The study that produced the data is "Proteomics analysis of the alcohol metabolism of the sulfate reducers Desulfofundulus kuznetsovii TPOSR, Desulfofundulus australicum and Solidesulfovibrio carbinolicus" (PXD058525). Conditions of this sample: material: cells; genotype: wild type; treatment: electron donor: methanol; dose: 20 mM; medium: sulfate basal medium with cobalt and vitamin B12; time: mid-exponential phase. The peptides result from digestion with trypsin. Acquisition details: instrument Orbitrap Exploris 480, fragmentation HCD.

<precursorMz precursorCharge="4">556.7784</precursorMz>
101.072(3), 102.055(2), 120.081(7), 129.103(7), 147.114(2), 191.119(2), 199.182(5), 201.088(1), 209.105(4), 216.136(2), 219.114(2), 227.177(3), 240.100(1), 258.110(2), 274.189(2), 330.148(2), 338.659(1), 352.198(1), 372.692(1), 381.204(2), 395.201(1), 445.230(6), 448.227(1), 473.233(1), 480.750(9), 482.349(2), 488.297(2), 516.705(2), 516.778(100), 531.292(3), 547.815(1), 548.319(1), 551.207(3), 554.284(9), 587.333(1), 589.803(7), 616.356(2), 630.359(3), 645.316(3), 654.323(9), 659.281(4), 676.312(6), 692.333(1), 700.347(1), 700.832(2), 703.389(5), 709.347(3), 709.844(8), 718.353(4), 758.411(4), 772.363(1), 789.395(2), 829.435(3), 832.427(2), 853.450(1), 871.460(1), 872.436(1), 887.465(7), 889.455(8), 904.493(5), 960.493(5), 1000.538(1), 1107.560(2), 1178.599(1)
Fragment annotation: [(147.11, "y1 +K"), (488.30, "y4 +ANR"), (616.36, "y5 +Q"), (703.39, "y6 +S"), (352.20, "y6^2"), (832.43, "y7 +E"), (889.46, "y8 +G"), (445.23, "y8^2"), (960.49, "y9 +A"), (480.75, "y9^2"), (1107.56, "y10 +F"), (554.28, "y10^2"), (1178.60, "y11 +A"), (589.80, "y11^2"), (654.32, "y12^2 +E"), (718.35, "y13^2 +Q"), (216.14, "b2 +SK"), (448.23, "b4 +TM"), (676.31, "b6 +NN"), (338.66, "b6^2"), (789.40, "b7 +L"), (395.20, "b7^2"), (129.10, "y1-H2O"), (645.32, "y12-H2O^2"), (709.35, "y13-H2O^2"), (709.84, "y13-NH3^2"), (659.28, "b6-NH3"), (330.15, "b6-NH3^2"), (772.36, "b7-NH3"), (240.10, "internal-AGE-H2O"), (258.11, "internal-AGE"), (101.07, "Imm-Q"), (102.06, "Imm-E"), (120.08, "Imm-F")]
Rank 1: SKTMNNLQEAFAGESQANRK [0.99]
Molecular formula: C91H150N30O33S; Monoisotopic mass: 2223.0702 Da; Error: +6.4 ppm; Intensity explained: 43%; Backbone bonds with an ion: 14 of 19; Source protein: Rubrerythrin (C3Y92_09105, A0A4P6HKD0); Protein positions: 2-21